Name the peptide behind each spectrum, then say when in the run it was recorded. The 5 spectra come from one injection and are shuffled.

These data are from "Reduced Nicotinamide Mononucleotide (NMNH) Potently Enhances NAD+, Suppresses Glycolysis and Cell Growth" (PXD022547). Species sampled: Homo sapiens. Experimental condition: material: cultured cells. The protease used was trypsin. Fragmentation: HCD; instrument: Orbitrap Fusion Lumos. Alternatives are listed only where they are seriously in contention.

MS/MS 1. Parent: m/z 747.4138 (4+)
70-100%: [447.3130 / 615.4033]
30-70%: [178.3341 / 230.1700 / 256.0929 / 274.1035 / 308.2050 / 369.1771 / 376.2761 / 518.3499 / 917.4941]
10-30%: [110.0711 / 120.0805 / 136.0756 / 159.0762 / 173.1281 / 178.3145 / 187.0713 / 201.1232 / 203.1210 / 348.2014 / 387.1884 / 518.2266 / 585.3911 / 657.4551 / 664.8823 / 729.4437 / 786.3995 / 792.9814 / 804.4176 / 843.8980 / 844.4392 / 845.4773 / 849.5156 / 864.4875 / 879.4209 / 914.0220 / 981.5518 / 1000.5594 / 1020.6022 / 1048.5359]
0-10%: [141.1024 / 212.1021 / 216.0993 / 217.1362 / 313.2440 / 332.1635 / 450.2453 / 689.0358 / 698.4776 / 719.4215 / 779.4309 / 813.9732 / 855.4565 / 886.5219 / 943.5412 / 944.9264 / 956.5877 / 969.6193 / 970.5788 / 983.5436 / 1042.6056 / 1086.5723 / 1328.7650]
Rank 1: DASLMVTNDGATILK[TMT6plex]NIGVDNPAAK[TMT6plex]
Chance of being right: 0.99
Identified fragments:
376.2761 → y1
447.3130 → y2
518.3499 → y3
615.4033 → y4
308.2050 → y4^2
729.4437 → y5
943.5412 → y7
1000.5594 → y8
792.9814 → y11^2
849.5156 → y12^2
956.5877 → y14^2
187.0713 → b2
274.1035 → b3
387.1884 → b4
518.2266 → b5
983.5436 → y8-NH3
256.0929 → b3-H2O
369.1771 → b4-H2O
159.0762 → a2
173.1281 → int. SL-CO
201.1232 → int. SL
212.1021 → int. NP
216.0993 → int. TN
332.1635 → int. SLM
585.3911 → int. LK[TMT6plex]N
698.4776 → int. ILK[TMT6plex]N
230.1700 → whole tag
tR = 85.3 min

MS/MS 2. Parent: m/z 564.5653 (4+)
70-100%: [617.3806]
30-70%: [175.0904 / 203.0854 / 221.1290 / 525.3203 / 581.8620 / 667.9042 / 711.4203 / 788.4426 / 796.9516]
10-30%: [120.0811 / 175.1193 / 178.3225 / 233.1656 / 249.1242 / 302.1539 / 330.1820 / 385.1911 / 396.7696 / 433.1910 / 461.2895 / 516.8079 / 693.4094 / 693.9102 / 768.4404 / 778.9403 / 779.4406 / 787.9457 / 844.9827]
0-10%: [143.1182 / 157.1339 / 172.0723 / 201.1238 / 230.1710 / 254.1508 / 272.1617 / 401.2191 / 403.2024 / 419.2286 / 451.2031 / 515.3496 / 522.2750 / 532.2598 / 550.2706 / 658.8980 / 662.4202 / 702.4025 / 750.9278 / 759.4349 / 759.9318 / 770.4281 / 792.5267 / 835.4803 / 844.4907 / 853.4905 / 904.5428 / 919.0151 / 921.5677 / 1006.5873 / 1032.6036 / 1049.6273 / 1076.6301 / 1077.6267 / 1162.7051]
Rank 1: MAVTFIGNSTAIQELFK[TMT6plex]R
Chance of being right: 0.99
Identified fragments:
175.1193 → y1
792.5267 → y4
396.7696 → y4^2
921.5677 → y5
461.2895 → y5^2
1049.6273 → y6
525.3203 → y6^2
581.8620 → y7^2
617.3806 → y8^2
667.9042 → y9^2
711.4203 → y10^2
768.4404 → y11^2
796.9516 → y12^2
853.4905 → y13^2
203.0854 → b2
302.1539 → b3
403.2024 → b4
550.2706 → b5
515.3496 → y2-NH3
662.4202 → y3-NH3
904.5428 → y5-NH3
1032.6036 → y6-NH3
516.8079 → y6-NH3^2
658.8980 → y9-H2O^2
759.4349 → y11-H2O^2
759.9318 → y11-NH3^2
787.9457 → y12-H2O^2
788.4426 → y12-NH3^2
844.4907 → y13-H2O^2
844.9827 → y13-NH3^2
385.1911 → b4-H2O
532.2598 → b5-H2O
175.0904 → a2
522.2750 → a5
172.0723 → int. GN
201.1238 → int. VT
221.1290 → int. TF-CO
249.1242 → int. TF
254.1508 → int. AVT-H2O
272.1617 → int. AVT
419.2286 → int. AVTF
120.0811 → imm F
230.1710 → whole tag
tR = 82.1 min

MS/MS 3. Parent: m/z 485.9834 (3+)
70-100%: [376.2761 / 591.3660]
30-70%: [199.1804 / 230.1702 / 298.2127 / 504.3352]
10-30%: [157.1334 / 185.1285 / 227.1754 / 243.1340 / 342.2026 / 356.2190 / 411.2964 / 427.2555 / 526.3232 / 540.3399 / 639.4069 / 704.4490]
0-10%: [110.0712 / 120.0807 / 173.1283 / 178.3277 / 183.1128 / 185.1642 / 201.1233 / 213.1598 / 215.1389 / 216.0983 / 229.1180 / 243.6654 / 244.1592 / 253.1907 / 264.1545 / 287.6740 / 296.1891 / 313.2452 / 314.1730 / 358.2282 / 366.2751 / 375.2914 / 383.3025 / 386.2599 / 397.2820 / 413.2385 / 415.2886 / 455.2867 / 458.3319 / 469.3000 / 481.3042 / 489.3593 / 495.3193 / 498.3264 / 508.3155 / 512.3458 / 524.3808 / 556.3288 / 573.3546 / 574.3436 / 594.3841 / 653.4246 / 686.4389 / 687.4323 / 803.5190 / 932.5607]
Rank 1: LIALLEVLSQK[TMT6plex]
Chance of being right: 0.99
Identified fragments:
376.2761 → y1
504.3352 → y2
591.3660 → y3
296.1891 → y3^2
704.4490 → y4
803.5190 → y5
932.5607 → y6
227.1754 → b2
298.2127 → b3
411.2964 → b4
524.3808 → b5
653.4246 → b6
244.1592 → y2-NH3^2
573.3546 → y3-H2O
574.3436 → y3-NH3
287.6740 → y3-NH3^2
686.4389 → y4-H2O
199.1804 → a2
383.3025 → a4
157.1334 → int. IA-CO
173.1283 → int. LS-CO
183.1128 → int. LS-H2O
185.1285 → int. IA
185.1642 → int. VL-CO
201.1233 → int. LS
213.1598 → int. VL
215.1389 → int. LE-CO
216.0983 → int. SQ
229.1180 → int. EV
243.1340 → int. LE
342.2026 → int. LEV
356.2190 → int. LLE
427.2555 → int. ALLE
455.2867 → int. LLEV
230.1702 → whole tag
tR = 92.1 min

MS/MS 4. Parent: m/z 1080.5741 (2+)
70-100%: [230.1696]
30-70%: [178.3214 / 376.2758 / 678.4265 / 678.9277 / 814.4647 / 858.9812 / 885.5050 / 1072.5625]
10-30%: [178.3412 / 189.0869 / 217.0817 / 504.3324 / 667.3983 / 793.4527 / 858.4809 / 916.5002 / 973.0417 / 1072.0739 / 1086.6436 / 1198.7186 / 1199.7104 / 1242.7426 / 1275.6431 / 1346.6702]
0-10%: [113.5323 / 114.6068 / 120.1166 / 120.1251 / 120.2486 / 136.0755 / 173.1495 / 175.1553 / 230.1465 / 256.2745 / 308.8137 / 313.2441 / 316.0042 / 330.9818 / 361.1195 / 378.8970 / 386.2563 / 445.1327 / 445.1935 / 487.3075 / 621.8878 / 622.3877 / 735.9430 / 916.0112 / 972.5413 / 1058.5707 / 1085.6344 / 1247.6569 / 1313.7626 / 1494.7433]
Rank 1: SEIDMNDIK[TMT6plex]AFYQK[TMT6plex]
Chance of being right: 0.99
Identified fragments:
376.2758 → y1
504.3324 → y2
667.3983 → y3
814.4647 → y4
885.5050 → y5
678.4265 → y7^2
735.9430 → y8^2
858.4809 → y10^2
972.5413 → y12^2
217.0817 → b2
445.1935 → b4
1275.6431 → b9
1346.6702 → b10
487.3075 → y2-NH3
189.0869 → a2
1247.6569 → a9
361.1195 → int. DMN
136.0755 → imm Y
230.1696 → whole tag
678.9277 → y7^2 M+1
tR = 68.7 min

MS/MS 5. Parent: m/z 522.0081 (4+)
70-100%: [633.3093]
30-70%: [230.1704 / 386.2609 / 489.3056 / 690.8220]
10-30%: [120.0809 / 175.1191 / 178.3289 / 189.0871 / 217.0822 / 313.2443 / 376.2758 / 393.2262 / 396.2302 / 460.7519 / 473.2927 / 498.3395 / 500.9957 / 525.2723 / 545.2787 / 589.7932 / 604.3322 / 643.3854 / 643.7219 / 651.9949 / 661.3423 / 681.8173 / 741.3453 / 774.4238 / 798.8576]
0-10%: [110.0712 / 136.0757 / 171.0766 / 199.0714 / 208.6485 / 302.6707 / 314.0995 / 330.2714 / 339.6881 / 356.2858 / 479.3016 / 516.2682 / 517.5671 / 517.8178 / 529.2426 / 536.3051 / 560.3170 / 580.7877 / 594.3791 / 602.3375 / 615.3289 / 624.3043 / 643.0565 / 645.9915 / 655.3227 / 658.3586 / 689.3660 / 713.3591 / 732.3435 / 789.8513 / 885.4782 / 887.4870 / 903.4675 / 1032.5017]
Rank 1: MK[TMT6plex]DTDSEEEIREAFR
Chance of being right: 0.99
Identified fragments:
175.1191 → y1
393.2262 → y3
339.6881 → y5^2
396.2302 → y6^2
460.7519 → y7^2
525.2723 → y8^2
589.7932 → y9^2
633.3093 → y10^2
690.8220 → y11^2
741.3453 → y12^2
798.8576 → y13^2
651.9949 → y14^3
489.3056 → b2
604.3322 → b3
302.6707 → b3^2
661.3423 → y5-NH3
774.4238 → y6-NH3
903.4675 → y7-NH3
1032.5017 → y8-NH3
516.2682 → y8-H2O^2
580.7877 → y9-H2O^2
624.3043 → y10-H2O^2
681.8173 → y11-H2O^2
732.3435 → y12-H2O^2
789.8513 → y13-H2O^2
189.0871 → int. DT-CO
199.0714 → int. DT-H2O
217.0822 → int. DT
473.2927 → int. K[TMT6plex]D
689.3660 → int. K[TMT6plex]DTD
120.0809 → imm F
230.1704 → whole tag
tR = 38.6 min